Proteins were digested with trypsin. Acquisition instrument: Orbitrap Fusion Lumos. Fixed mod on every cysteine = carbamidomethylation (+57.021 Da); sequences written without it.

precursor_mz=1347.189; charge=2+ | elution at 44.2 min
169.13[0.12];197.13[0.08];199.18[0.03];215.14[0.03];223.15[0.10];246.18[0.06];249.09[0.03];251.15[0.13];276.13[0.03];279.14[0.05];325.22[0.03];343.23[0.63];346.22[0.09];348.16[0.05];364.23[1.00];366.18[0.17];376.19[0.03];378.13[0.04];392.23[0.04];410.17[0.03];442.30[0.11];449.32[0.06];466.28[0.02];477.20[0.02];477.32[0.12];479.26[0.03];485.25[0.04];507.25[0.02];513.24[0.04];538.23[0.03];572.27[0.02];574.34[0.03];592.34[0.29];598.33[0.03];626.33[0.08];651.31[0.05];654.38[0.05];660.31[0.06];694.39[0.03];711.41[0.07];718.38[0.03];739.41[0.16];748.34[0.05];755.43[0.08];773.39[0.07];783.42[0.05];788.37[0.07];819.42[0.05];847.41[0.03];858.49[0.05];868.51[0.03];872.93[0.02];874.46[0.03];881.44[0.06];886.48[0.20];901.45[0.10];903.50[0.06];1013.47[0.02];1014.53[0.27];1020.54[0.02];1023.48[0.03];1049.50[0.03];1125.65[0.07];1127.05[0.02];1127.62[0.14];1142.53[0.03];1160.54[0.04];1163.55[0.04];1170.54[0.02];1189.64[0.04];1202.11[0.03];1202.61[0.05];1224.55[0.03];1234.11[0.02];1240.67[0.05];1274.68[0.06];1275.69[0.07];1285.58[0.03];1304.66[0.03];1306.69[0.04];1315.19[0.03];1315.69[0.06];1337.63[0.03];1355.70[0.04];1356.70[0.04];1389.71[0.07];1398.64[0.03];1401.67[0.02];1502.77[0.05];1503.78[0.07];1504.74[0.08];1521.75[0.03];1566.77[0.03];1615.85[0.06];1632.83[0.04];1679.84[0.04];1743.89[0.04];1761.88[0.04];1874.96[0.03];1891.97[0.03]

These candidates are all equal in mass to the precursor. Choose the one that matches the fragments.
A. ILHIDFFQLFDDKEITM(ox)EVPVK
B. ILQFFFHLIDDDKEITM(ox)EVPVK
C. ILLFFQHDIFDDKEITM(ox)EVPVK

A, namely ILHIDFFQLFDDKEITM(ox)EVPVK. Matched b and y fragment ions: 24 for A, 15 for B and 19 for C.

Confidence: very strong
Peaks accounted for:
b3: 364.23
y3: 343.23
b5: 592.34
b8: 1014.53
b7: 886.48
internal HID: 366.18
b6: 739.41
b9: 1127.62
internal LH: 251.15
b4: 477.32
internal VP-CO: 169.13
y4: 442.30
internal LH-CO: 223.15
b3-H2O: 346.22
y7-CH4SO: 755.43
internal VP: 197.13
b12: 1504.74
a6: 711.41
y13-CH4SO iso1: 1503.78
b11: 1389.71
y10-CH4SO: 1125.65
b10 iso1: 1275.69
b10: 1274.68
b14++: 881.44
a4: 449.32
parent-CH4SO++ iso1: 1315.69
y2: 246.18
y14-CH4SO: 1615.85
y13-CH4SO: 1502.77
y11-CH4SO: 1240.67
y20-CH4SO++ iso1: 1202.61
a7: 858.49
y6-CH4SO: 654.38
y7: 819.42
y10: 1189.64
internal HIDF: 513.24
internal FDD: 378.13
b14: 1761.88
y12-CH4SO iso1: 1356.70
y12-CH4SO: 1355.70
y14: 1679.84
b13: 1632.83
y8-CH4SO: 868.51
y13: 1566.77
y6: 718.38
internal IDF: 376.19
y3-H2O: 325.22
internal DFFQ: 538.23
internal DFF: 410.17
internal TM(ox): 249.09
b15: 1874.96
y20-CH4SO++: 1202.11
internal IT: 215.14
internal FQ: 276.13
parent-CH4SO++: 1315.19
internal LHID: 479.26
a2: 199.18
b5-H2O: 574.34
y11: 1304.66
y20++: 1234.11
internal TM(ox)EV: 477.20
b14-NH3++: 872.93